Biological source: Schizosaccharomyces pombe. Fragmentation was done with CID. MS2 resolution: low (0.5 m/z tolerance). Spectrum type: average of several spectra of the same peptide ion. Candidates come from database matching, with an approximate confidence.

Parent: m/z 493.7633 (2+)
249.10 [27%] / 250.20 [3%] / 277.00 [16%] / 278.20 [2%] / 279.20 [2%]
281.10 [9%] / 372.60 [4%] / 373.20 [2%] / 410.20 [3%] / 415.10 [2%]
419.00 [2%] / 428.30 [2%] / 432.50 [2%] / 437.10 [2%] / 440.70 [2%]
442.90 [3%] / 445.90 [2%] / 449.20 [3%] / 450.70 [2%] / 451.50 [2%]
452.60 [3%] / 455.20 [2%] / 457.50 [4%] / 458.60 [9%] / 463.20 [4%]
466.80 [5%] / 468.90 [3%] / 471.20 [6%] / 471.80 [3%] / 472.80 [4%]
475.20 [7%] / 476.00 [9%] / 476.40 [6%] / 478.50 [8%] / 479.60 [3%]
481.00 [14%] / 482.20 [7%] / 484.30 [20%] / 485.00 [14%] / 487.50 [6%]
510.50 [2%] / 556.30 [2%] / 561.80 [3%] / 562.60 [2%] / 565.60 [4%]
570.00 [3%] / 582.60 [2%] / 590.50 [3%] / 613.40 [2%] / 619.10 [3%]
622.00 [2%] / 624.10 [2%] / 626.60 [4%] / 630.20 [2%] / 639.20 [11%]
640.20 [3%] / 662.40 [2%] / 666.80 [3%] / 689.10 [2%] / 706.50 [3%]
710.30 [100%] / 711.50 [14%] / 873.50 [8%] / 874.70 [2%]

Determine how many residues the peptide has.
Peptide length = 8 residues.

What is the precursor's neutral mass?
Subtract 1.00728 from the m/z and multiply the result by 2: 985.512 Da.

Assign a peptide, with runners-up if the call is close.
LYAEYISK, probability 98%

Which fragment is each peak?
639.20 y5, 710.30 y6, 873.50 y7, 277.00 b2, 249.10 a2, 485.00 parent-H2O++

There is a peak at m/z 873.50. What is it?
The peak at m/z 873.50 belongs to y7, i.e. the last 7 residues (YAEYISK), charge 1+.

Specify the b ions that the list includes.
b2.

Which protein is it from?
Probable prephenate dehydrogenase [NADP(+)] (tyr1, O60078), residues 18 to 25.

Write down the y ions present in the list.
y5, y6 and y7.